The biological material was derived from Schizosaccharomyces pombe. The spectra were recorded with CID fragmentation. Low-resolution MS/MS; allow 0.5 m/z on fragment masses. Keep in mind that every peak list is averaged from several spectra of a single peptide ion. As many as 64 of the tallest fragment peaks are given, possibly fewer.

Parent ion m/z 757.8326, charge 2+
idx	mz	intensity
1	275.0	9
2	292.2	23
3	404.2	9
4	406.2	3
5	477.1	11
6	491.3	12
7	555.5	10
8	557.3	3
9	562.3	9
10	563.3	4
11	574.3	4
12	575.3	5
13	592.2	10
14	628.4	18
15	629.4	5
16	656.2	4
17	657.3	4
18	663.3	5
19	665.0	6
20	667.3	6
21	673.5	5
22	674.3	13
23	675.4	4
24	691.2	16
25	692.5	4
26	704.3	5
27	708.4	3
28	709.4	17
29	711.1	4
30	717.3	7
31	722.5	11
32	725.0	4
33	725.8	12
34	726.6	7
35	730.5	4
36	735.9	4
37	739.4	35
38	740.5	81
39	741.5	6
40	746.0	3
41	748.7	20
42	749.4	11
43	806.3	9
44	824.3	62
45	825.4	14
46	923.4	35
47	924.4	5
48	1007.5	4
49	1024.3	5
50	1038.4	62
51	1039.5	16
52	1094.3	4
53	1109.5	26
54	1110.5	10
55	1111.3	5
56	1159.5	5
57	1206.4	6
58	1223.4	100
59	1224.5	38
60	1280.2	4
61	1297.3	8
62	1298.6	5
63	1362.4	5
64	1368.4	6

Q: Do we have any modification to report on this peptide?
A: Yes, this peptide carries oxidation on M8.

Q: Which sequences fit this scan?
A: YQNADVDM[Oxidation]ASWAK [0.99]

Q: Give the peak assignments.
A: y11 = 1223.4; y7 = 824.3; y9 = 1038.4; y11 iso1 = 1224.5; y8 = 923.4; y10 = 1109.5; b2 = 292.2; p-18^2 = 748.7; y6 = 709.4; b6 = 691.2; y9 iso1 = 1039.5; y7 iso1 = 825.4; b6-17 = 674.3; y4 = 491.3; b4 = 477.1; y10^2 = 555.5; b5 = 592.2; y10 iso1 = 1110.5; y3 = 404.2; b7 = 806.3; y5 = 562.3; b2-17 = 275.0; b11 = 1297.3; y11-17 = 1206.4; b12 = 1368.4; y8 iso1 = 924.4; a6 = 663.3; b5-17 = 575.3; b9 = 1024.3; b5-18 = 574.3; y5 iso1 = 563.3; b10-17 = 1094.3; b6-17 iso1 = 675.4; b3 = 406.2

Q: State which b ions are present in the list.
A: b2, b3, b4, b5, b6, b7, b9, b11 and b12.

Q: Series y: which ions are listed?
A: y3, y4, y5, y6, y7, y8, y9, y10 and y11.

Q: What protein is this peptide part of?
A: Protein kinase wis1 (wis1, P33886), residues 582 to 594.